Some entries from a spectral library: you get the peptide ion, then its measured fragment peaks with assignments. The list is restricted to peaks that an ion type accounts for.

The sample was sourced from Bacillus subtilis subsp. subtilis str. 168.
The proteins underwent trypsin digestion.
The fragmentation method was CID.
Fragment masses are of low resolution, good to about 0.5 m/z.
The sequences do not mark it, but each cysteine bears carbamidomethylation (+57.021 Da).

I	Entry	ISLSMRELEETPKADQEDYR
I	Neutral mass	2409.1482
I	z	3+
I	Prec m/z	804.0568
Product m/z | RA | annotation
338.2 | 41 | y2
453.3 | 2 | y3
561.5 | 10 | y9++
710.3 | 10 | y5
711.5 | 3 | y5 M+1
784.5 | 16 | b14-H2O++
825.5 | 6 | y6
826.5 | 2 | y6 M+1
851.1 | 17 | b15++
896.5 | 12 | y7
897.6 | 4 | y7 M+1
930.6 | 3 | b8
1037.4 | 100 | b18++
1059.8 | 12 | b9
1060.7 | 4 | b9 M+1
1109.6 | 36 | b19-H2O++
1121.6 | 7 | y9
1122.6 | 4 | y9 M+1
1188.7 | 10 | b10
1189.8 | 6 | b10 M+1
1289.8 | 15 | b11
1290.9 | 9 | b11 M+1
Assignment confidence: near certain